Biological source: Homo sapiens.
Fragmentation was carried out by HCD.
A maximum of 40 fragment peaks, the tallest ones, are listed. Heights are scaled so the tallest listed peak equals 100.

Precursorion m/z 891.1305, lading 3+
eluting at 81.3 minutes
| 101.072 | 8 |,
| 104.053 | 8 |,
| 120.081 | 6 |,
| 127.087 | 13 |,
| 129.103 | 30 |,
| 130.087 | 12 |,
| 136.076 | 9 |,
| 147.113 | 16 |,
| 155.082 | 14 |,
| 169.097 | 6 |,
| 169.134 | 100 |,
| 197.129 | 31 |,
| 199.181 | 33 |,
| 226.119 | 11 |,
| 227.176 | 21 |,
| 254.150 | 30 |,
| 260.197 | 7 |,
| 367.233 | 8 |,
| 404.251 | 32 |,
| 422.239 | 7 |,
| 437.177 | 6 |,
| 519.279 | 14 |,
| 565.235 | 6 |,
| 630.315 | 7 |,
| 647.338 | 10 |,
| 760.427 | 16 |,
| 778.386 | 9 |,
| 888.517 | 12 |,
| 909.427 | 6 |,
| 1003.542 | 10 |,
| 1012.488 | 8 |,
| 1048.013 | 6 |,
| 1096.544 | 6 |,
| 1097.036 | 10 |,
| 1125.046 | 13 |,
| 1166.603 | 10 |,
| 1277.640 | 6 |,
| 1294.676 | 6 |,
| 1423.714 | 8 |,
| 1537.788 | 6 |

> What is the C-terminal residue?
Residue: lysine (K).

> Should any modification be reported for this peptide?
No, nothing to report.

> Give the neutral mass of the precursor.
Subtract 1.00728 from the m/z and multiply the result by 3: 2670.370 Da.

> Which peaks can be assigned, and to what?
101.072 immonium Q, 104.053 immonium M, 127.087 GP-CO internal, 129.103 y1-H2O, 130.087 y1-NH3, 136.076 immonium Y, 147.113 y1, 155.082 GP internal, 169.097 PA internal, 169.134 PV-CO internal, 197.129 PV internal, 199.181 a2, 226.119 GPA internal, 227.176 b2, 254.150 PVG internal, 260.197 y2, 367.233 LPVG internal, 404.251 y4, 422.239 PVGPA internal, 519.279 y5, 630.315 y6-NH3, 647.338 y6, 760.427 y7, 888.517 y8, 1003.542 y9, 1012.488 y18^2, 1048.013 y19^2, 1096.544 y20^2, 1097.036 y20^2 M+1, 1125.046 y21^2, 1166.603 y10, 1277.640 y11-NH3, 1294.676 y11, 1423.714 y12

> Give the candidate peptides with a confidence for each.
ILPVGPAGGNQMLEQYDKLQDGSIK - 0.99

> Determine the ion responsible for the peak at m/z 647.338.
The identity of the m/z 647.338 peak is y6: the last 6 residues (QDGSIK), charge 1+.

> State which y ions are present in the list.
y1, y2, y4, y5, y6, y7, y8, y9, y10, y11, y12, y18, y19, y20 and y21.

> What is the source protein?
Protein-L-isoaspartate(D-aspartate) O-methyltransferase (PCMT1, P22061), residues 180 to 204.

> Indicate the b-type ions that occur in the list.
b2.